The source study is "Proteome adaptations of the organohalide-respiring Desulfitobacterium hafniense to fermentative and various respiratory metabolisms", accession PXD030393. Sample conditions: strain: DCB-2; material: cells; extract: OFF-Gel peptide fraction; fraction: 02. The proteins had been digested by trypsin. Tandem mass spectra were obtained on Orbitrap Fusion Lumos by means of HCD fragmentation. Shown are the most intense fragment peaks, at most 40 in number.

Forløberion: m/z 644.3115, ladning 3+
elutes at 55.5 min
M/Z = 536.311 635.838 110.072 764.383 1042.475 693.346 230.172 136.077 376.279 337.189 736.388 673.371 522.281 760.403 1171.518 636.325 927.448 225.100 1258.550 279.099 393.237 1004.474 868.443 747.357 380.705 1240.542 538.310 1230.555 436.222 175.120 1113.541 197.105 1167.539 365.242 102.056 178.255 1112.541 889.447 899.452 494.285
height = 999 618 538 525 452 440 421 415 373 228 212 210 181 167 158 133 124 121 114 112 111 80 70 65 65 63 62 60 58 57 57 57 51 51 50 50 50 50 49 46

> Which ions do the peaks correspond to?
376.279 y1; 536.311 y2; 673.371 y3; 337.189 y3++; 760.403 y4; 380.705 y4++; 889.447 y5; 1004.474 y6; 1167.539 y7; 393.237 b1; 522.281 b2; 636.325 b3; 693.346 b4; 764.383 b5; 927.448 b6; 1042.475 b7; 1171.518 b8; 1258.550 b9; 436.222 y5-H2O++; 747.357 b5-NH3; 1240.542 b9-H2O; 365.242 a1; 494.285 a2; 736.388 a5; 899.452 a6; 1230.555 a9; 197.105 int SH-CO; 225.100 int SH; 279.099 int YD; 102.056 immonium E; 110.072 immonium H; 136.077 immonium Y; 230.172 whole tag

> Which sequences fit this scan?
[TMT6plex]-YENGAYDESHC[Carbamidomethyl]K[TMT6plex]
Conf.: high

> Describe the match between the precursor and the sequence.
The computed m/z is 644.3050; the error is therefore +10.0 ppm.

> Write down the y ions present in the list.
y1, y2, y3, y4, y5, y6 and y7.